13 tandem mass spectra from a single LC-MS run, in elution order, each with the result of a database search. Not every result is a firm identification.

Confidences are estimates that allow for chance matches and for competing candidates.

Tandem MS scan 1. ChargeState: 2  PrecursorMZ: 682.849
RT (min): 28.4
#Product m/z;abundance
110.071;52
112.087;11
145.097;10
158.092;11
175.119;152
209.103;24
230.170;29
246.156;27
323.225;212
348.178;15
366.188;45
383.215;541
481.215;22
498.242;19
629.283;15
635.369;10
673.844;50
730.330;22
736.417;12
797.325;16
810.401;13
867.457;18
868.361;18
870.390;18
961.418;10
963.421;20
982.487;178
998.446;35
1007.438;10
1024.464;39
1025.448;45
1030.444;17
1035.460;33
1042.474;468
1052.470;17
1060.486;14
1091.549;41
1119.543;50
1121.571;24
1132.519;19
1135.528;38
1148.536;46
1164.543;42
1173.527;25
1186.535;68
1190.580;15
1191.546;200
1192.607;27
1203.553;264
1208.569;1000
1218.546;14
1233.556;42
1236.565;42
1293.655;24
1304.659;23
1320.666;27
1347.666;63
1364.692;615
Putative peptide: (+304.21)-ATASTMDHAR
Probability correct: 0.99
Close rivals: none found
Peak identities: immonium H (110.071) | immonium R-NH3 (112.087) | y1-NH3 (158.092) | y1 (175.119) | y2 (246.156) | y3-NH3 (366.188) | y3 (383.215) | y4-NH3 (481.215) | y4 (498.242) | y5 (629.283) | b4 (635.369) | parent-H2O++ (673.844) | y6 (730.330) | b5 (736.417) | b6 (867.457) | y8-H2O (870.390) | b7 (982.487) | a8 (1091.549) | b8 (1119.543) | b9 (1190.580) | parent (1364.692)

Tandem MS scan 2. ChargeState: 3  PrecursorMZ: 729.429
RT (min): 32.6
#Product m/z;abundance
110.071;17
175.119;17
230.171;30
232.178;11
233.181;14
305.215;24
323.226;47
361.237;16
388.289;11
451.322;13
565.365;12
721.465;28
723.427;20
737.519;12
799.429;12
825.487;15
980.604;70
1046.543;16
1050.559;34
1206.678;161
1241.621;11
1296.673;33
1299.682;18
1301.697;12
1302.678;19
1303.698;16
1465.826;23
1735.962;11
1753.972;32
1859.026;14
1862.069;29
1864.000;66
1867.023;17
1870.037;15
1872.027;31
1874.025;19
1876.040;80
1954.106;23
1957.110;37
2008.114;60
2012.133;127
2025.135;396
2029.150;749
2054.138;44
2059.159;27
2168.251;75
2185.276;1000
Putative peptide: (+304.21)-K(+304.21)QDGAIEN(+0.98)RNK(+304.21)
Probability correct: 0.60
Close rivals: none found
Peak identities: intact tag (305.215) | y3++ (361.237) | y1 (451.322) | y2 (565.365) | y3 (721.465) | parent-H2O+++ (723.427) | b1 (737.519) | b3 (980.604) | y8 (1206.678) | y9-H2O (1303.698) | b8 (1465.826) | b10 (1735.962)

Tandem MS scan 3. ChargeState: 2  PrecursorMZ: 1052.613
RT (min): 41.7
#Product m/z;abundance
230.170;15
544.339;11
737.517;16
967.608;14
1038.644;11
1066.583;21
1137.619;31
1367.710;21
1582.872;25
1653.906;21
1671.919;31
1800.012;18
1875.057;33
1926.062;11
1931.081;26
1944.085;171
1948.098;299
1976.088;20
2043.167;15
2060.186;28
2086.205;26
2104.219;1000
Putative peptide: (+304.21)-K(+304.21)TEAPAAGPEAK(+304.21) plus a sodium ion in place of a proton (+21.982 Da), site not determined
Probability correct: 0.40
Close rivals: none found
Peak identities: b1 (737.517) | b3 (967.608) | b4 (1038.644) | y8 (1066.583) | y9 (1137.619) | y11 (1367.710) | b10 (1582.872) | b11 (1653.906) | parent (2104.219)

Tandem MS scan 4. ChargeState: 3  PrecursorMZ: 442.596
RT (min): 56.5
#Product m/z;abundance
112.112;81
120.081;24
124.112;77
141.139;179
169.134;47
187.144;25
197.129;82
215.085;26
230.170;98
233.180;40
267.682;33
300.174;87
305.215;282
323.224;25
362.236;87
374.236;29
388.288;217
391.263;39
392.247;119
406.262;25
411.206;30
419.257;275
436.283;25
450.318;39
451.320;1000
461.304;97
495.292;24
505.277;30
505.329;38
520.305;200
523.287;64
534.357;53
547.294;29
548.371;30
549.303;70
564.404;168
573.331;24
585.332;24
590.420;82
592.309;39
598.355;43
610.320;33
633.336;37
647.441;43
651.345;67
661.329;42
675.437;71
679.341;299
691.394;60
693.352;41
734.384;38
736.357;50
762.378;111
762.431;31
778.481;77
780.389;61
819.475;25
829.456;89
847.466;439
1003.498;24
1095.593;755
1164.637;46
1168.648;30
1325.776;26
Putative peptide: (+304.21)-GGEMT(-18.01)LK(+304.21)
Probability correct: 0.90
Close rivals: none found
Peak identities: intact tag (305.215) | b1 (362.236) | a2 (391.263) | b2 (419.257) | y1 (451.320) | a3 (520.305) | y2 (564.404) | y3 (647.441) | a4 (651.345) | b4-H2O (661.329) | b4 (679.341) | a5 (734.384) | b5 (762.378) | y4 (778.481) | parent (1325.776)

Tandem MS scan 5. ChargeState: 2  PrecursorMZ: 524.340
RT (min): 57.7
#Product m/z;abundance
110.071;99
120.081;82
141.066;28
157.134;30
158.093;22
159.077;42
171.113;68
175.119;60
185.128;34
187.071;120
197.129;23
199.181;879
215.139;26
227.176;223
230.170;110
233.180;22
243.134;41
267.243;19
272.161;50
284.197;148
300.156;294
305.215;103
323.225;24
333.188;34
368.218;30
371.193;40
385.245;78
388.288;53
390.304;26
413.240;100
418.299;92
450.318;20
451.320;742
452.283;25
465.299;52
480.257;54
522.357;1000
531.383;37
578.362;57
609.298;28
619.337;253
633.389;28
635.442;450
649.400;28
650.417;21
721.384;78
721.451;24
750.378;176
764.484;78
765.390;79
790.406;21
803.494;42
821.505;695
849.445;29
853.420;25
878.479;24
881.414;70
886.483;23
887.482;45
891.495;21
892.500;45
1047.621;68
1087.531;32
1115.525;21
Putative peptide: LIGELAK(+304.21)
Probability correct: 0.95
Close rivals: none found
Peak identities: internal-LA-CO (157.134) | internal-GE-CO (159.077) | internal-IG (171.113) | internal-LA (185.128) | internal-GE (187.071) | a2 (199.181) | internal-EL-CO (215.139) | b2 (227.176) | internal-EL (243.134) | b3 (284.197) | internal-IGE (300.156) | intact tag (305.215) | internal-GELA (371.193) | a4 (385.245) | b4 (413.240) | y1 (451.320) | y2 (522.357) | y3 (635.442) | y4 (764.484) | y5-H2O (803.494) | y5 (821.505)

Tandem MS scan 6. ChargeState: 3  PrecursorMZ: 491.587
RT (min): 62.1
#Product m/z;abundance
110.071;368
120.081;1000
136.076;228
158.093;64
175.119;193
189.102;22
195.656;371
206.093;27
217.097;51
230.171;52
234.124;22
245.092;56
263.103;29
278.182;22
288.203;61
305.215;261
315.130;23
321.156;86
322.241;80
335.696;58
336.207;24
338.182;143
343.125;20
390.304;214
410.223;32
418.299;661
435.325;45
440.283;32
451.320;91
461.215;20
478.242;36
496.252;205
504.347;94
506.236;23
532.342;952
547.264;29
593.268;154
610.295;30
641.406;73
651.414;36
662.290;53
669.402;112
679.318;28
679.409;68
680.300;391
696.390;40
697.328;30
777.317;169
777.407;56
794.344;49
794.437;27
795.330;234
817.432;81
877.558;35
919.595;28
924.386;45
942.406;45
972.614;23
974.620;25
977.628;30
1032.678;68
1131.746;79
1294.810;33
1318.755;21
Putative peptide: (+304.21)-INFDS(-18.01)NSAYR
Probability correct: 0.85
Close rivals: none found
Peak identities: immonium F (120.081) | immonium Y (136.076) | y1-NH3 (158.093) | y1 (175.119) | internal-FD (263.103) | intact tag (305.215) | y2-NH3 (321.156) | y2 (338.182) | a1 (390.304) | b1 (418.299) | y4-H2O (478.242) | y4 (496.252) | a2 (504.347) | b2 (532.342) | y5-NH3 (593.268) | y5 (610.295) | a3 (651.414) | y6-NH3 (662.290) | y6 (679.318) | b3 (679.409) | y7-NH3 (777.317) | b4-NH3 (777.407) | y7 (794.344) | b4 (794.437) | y8-NH3 (924.386)

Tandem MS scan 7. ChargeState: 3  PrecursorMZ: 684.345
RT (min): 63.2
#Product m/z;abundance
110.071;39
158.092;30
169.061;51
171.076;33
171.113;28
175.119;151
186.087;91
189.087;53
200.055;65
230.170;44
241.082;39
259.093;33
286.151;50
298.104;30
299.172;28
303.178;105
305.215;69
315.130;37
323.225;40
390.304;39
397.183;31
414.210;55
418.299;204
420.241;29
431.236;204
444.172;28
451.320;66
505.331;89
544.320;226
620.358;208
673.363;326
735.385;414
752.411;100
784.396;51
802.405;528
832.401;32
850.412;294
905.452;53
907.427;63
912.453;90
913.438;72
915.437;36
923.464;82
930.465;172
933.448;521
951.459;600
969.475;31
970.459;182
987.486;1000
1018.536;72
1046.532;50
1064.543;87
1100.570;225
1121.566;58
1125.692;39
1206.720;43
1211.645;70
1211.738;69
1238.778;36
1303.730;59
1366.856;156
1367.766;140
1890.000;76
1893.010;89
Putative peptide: (+304.21)-LSDDN(+0.98)TIGQEEIQQR
Probability correct: 0.99
Close rivals: none found
Peak identities: y1-NH3 (158.092) | internal-IG (171.113) | y1 (175.119) | internal-GQ (186.087) | internal-EE-H2O (241.082) | internal-EE (259.093) | y2-NH3 (286.151) | internal-IGQ (299.172) | y2 (303.178) | intact tag (305.215) | internal-GQE (315.130) | a1 (390.304) | y3-NH3 (414.210) | b1 (418.299) | y3 (431.236) | internal-GQEE (444.172) | b2 (505.331) | y4 (544.320) | b3 (620.358) | y5 (673.363) | b4 (735.385) | y6-H2O (784.396) | y6 (802.405) | b5-H2O (832.401) | b5 (850.412) | y7-H2O (912.453) | y7-NH3 (913.438) | a6 (923.464) | y7 (930.465) | b6-H2O (933.448) | b6 (951.459) | y8-H2O (969.475) | y8-NH3 (970.459) | y8 (987.486) | b7-H2O (1046.532) | b7 (1064.543) | y9 (1100.570) | b8 (1121.566)

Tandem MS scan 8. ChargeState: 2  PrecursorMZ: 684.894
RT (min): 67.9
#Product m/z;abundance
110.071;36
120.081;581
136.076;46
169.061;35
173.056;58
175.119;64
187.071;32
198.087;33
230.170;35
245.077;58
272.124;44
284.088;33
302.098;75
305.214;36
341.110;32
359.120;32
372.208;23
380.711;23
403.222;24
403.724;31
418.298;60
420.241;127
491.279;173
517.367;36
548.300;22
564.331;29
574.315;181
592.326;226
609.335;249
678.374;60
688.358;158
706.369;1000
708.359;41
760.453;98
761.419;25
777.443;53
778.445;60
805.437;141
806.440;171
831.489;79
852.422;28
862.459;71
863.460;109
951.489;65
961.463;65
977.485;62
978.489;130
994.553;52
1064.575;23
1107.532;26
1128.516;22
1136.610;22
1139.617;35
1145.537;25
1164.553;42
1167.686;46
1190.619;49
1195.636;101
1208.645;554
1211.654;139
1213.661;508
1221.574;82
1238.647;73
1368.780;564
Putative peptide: (+304.21)-LVQDAYLSR
Probability correct: 0.80
Close rivals: none found
Peak identities: immonium Y (136.076) | y1 (175.119) | intact tag (305.214) | b1 (418.298) | b2 (517.367) | y5 (609.335) | b4 (760.453) | b5 (831.489) | y7 (852.422) | y8 (951.489) | b6 (994.553) | parent (1368.780)

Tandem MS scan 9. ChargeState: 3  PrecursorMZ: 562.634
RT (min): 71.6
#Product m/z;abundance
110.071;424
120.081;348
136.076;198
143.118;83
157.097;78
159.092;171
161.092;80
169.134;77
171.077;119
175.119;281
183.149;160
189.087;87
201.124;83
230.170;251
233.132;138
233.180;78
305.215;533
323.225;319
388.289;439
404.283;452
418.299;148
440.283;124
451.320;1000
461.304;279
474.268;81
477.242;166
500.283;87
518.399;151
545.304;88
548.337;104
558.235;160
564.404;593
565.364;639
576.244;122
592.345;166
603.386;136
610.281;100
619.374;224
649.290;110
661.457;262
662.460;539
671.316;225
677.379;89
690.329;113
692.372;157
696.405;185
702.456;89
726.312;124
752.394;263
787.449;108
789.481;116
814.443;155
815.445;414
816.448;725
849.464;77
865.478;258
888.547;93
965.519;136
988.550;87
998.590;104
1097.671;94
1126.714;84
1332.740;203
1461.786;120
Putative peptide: QSC(+57.02)SILISTMNK(+304.21)
Probability correct: 0.85
Close rivals: none found
Peak identities: intact tag (305.215) | y1 (451.320) | y2-NH3 (548.337) | b5-H2O (558.235) | y2 (565.364) | b5 (576.244) | b6-H2O (671.316) | y3 (696.405)

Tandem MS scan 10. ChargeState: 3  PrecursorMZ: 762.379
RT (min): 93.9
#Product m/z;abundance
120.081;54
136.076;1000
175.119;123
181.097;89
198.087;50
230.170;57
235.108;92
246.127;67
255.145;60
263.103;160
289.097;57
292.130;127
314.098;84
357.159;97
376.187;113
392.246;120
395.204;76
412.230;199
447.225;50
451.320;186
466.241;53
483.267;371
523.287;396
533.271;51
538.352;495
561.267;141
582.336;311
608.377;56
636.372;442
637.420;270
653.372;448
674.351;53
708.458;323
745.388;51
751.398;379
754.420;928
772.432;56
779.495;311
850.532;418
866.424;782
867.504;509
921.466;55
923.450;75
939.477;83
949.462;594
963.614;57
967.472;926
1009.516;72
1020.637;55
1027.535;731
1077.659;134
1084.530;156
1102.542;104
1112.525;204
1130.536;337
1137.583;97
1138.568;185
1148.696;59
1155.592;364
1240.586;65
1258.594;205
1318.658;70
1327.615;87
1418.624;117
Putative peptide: (+304.21)-SMIDDTYQC(+57.02)LTAVAGT(-18.01)PR
Probability correct: 0.85
Close rivals: none found
Peak identities: immonium Y (136.076) | y1 (175.119) | internal-T(-18.01)P (181.097) | y2-NH3 (255.145) | internal-QC(+57.02) (289.097) | internal-YQ (292.130) | b1 (392.246) | y4-NH3 (395.204) | y4 (412.230) | y5-NH3 (466.241) | y5 (483.267) | b2 (523.287) | y6 (582.336) | a3 (608.377) | b3 (636.372) | y7 (653.372) | b4 (751.398) | y8 (754.420) | b5 (866.424) | y9 (867.504) | a6 (939.477) | b6-H2O (949.462) | b6 (967.472) | y10-H2O (1009.516) | y10 (1027.535) | a7 (1102.542) | b7-H2O (1112.525) | b7 (1130.536) | y11-H2O (1137.583) | y11-NH3 (1138.568) | y11 (1155.592) | b8-H2O (1240.586) | b8 (1258.594) | y12 (1318.658) | b9 (1418.624)

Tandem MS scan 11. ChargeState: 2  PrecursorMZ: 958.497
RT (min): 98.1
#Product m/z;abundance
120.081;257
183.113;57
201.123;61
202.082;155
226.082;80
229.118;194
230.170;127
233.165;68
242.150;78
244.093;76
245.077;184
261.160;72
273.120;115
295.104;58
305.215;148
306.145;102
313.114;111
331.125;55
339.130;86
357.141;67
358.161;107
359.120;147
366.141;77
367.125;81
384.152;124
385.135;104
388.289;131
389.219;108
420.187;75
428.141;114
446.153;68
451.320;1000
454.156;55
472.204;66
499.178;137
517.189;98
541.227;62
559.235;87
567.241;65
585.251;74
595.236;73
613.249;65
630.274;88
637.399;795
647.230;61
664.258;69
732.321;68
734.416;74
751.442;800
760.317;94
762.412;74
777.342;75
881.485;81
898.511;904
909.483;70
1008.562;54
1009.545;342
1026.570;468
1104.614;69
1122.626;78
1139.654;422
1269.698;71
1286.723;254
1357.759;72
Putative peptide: LDENSAFLQFNWK(+304.21)
Probability correct: 0.99
Close rivals: none found
Peak identities: immonium F (120.081) | a2 (201.123) | internal-NS (202.082) | internal-EN-H2O (226.082) | b2 (229.118) | internal-FL-CO (233.165) | internal-LQ (242.150) | internal-EN (244.093) | internal-DE (245.077) | internal-FL (261.160) | internal-NSA (273.120) | intact tag (305.215) | internal-SAF (306.145) | internal-ENS-H2O (313.114) | internal-ENS (331.125) | b3 (358.161) | internal-DEN (359.120) | internal-FLQ (389.219) | internal-NSAF (420.187) | internal-DENS (446.153) | y1 (451.320) | b4 (472.204) | b5-H2O (541.227) | b5 (559.235) | b6-NH3 (613.249) | b6 (630.274) | y2 (637.399) | y3-NH3 (734.416) | y3 (751.442) | b7-NH3 (760.317) | b7 (777.342) | y4-NH3 (881.485) | y4 (898.511) | y5-NH3 (1009.545) | y5 (1026.570) | y6-NH3 (1122.626) | y6 (1139.654) | y7-NH3 (1269.698) | y7 (1286.723) | y8 (1357.759)

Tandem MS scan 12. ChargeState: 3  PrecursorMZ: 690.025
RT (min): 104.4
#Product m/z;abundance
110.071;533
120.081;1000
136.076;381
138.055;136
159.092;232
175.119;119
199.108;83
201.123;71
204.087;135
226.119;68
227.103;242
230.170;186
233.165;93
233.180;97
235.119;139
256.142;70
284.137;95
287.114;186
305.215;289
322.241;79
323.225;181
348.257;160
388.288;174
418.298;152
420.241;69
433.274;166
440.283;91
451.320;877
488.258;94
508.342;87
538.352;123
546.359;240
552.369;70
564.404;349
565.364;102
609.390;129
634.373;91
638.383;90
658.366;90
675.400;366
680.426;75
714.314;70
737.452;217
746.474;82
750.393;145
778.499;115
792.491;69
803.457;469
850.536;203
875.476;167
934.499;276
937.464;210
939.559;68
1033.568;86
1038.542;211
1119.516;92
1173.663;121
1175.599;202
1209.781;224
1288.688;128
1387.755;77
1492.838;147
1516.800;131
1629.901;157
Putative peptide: (+304.21)-DLTMDGLMDLAVGAQGR with an M+1 precursor
Probability correct: 0.60
Close rivals: none found
Peak identities: y1 (175.119) | intact tag (305.215) | b1 (420.241) | y5 (488.258) | b3 (634.373) | y7 (658.366) | b6 (937.464)

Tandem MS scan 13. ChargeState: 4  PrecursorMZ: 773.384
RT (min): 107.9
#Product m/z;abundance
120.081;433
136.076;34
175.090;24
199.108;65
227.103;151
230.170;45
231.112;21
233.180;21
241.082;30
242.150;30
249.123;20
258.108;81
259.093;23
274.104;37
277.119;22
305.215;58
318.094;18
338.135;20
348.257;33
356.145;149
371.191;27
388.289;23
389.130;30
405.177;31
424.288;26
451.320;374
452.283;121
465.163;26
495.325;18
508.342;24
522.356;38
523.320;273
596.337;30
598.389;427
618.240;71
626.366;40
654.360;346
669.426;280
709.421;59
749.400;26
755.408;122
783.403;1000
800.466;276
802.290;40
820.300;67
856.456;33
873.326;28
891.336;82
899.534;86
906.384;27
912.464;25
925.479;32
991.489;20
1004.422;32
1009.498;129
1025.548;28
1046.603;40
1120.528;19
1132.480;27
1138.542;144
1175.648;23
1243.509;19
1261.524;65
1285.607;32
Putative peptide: (+304.21)-FAMEPEEFDSDALQEFVMAFK(+304.21) with an M+1 precursor
Probability correct: 0.99
Close rivals: none found
Peak identities: immonium F (120.081) | internal-EP-CO (199.108) | internal-EP (227.103) | internal-EE-H2O (241.082) | internal-LQ (242.150) | internal-EF-CO (249.123) | internal-QE (258.108) | internal-EE (259.093) | internal-SDA (274.104) | internal-EF (277.119) | intact tag (305.215) | internal-DSD (318.094) | internal-EPE-H2O (338.135) | internal-EPE (356.145) | internal-LQE (371.191) | internal-DSDA (389.130) | internal-QEF (405.177) | a1 (424.288) | y1 (451.320) | b1 (452.283) | internal-FDSD (465.163) | a2 (495.325) | b2 (523.320) | y2 (598.389) | internal-PEEFD (618.240) | a3 (626.366) | b3 (654.360) | y3 (669.426) | a4 (755.408) | b4 (783.403) | y4 (800.466) | y5 (899.534) | b6-H2O (991.489) | b6 (1009.498) | y6 (1046.603) | b7-H2O (1120.528) | b7 (1138.542) | y7 (1175.648) | b8 (1285.607)

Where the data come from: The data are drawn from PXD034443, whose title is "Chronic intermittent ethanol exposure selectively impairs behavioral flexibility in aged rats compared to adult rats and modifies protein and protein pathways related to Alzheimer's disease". The sample was sourced from Rattus norvegicus. The digesting enzyme was trypsin. Instrument: Q Exactive HF.